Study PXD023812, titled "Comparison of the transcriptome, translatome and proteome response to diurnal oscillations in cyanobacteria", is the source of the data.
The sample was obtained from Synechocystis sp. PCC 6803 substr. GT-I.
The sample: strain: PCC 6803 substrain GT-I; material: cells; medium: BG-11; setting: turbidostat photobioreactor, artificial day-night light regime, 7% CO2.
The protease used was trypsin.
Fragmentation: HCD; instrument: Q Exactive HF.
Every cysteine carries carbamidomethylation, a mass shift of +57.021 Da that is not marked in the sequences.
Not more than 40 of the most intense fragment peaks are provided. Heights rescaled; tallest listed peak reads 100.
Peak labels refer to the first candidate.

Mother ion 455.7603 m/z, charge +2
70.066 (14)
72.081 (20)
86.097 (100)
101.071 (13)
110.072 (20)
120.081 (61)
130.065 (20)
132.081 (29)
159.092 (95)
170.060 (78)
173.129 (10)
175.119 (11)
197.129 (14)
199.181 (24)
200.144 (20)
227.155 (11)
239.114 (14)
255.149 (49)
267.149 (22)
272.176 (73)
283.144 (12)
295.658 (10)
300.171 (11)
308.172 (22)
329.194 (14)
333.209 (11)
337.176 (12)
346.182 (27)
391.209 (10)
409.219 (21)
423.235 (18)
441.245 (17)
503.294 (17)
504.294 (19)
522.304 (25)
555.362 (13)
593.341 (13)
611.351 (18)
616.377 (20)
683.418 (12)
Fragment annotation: imm(L/I) (86.097) | imm(F) (120.081) | a2 (267.149) | y5 (616.377) | y4 (503.294) | imm(Q) (101.071) | y1 (175.119)
Putative IDs:
1) FFISQIR - 0.98
Mods: none | Theoretical neutral mass: 909.5072 Da | Share of listed intensity explained: 24% | Backbone bonds with an ion: 3 of 6 | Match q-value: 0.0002 | Residues whose order the peaks leave open: S4-I6